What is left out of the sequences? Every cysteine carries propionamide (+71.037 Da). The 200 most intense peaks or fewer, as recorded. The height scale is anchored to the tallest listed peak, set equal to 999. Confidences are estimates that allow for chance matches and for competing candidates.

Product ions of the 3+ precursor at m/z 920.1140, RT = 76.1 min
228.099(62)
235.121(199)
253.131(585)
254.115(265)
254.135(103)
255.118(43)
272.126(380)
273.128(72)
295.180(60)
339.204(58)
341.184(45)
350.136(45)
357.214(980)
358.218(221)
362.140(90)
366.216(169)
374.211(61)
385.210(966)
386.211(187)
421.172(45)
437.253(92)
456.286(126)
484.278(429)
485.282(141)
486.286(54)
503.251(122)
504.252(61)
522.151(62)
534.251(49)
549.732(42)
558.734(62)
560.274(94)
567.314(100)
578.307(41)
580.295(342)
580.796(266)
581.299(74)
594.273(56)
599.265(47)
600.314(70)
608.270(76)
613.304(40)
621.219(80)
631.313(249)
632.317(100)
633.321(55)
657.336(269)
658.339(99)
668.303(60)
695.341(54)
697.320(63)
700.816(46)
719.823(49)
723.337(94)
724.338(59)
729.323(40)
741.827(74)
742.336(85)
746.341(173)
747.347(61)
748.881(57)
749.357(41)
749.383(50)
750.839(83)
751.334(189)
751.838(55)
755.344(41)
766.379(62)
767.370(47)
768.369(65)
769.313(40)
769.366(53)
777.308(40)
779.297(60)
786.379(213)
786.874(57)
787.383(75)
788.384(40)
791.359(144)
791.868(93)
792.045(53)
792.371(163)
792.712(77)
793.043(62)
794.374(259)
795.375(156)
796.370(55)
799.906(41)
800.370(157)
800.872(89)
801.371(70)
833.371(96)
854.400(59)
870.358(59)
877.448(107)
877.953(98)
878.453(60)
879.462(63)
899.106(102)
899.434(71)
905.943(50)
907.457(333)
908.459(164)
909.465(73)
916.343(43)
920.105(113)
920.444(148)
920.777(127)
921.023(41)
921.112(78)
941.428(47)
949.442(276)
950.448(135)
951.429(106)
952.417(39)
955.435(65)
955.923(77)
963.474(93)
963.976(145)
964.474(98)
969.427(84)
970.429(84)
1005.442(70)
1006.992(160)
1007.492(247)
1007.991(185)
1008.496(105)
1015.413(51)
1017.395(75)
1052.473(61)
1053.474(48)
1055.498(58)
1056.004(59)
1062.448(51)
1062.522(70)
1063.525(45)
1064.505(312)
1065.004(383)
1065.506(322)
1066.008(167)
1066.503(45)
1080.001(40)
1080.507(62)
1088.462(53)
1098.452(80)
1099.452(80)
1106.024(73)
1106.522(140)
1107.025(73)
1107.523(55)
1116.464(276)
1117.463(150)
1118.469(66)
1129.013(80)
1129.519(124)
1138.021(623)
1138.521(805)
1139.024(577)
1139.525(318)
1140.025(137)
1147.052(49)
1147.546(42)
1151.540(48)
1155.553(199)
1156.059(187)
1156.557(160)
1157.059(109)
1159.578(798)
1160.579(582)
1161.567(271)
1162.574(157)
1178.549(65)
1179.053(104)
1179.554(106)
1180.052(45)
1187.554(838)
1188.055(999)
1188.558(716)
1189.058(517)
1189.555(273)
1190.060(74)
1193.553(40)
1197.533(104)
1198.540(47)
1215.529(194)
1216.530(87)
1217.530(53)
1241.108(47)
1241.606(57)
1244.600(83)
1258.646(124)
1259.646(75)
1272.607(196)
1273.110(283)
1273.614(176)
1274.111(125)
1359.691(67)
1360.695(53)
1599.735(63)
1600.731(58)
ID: VPATALCVFDAHDGEVNAVQFSPGSR
Posterior probability: 0.60
Other contenders: n/a
Observed mass: 2757.320 Da
Assignments: y5 at 503.251, y5 isotope at 504.252, b13-H2O 2+ at 697.320, y14-NH3 2+ at 723.337, y15-H2O 2+ at 791.359, y15-H2O 2+ isotope at 791.868, y15-H2O 2+ 2nd isotope at 792.371, y15 2+ at 800.370, y15 2+ isotope at 800.872, y15 2+ 2nd isotope at 801.371, y8 at 877.448, y8 isotope at 878.453, y8 2nd isotope at 879.462, parent 3+ at 920.105, parent 3+ isotope at 920.444, parent 3+ 2nd isotope at 920.777, parent 3+ 3rd isotope at 921.112, b18 2+ at 941.428, y10 at 1062.522, y10 isotope at 1063.525, b11 at 1159.578, b11 isotope at 1160.579, y12-H2O at 1272.607, y12-H2O isotope at 1273.614, y15 at 1599.735, y15 isotope at 1600.731

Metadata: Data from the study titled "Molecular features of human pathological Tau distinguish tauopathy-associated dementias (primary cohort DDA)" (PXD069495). Sample species: Homo sapiens. Sample details: material: cerebral cortex; clinical group: chronic traumatic encephalopathy; extract: sarkosyl-insoluble fraction. Cleavage enzyme: trypsin. Acquisition instrument: timsTOF Pro.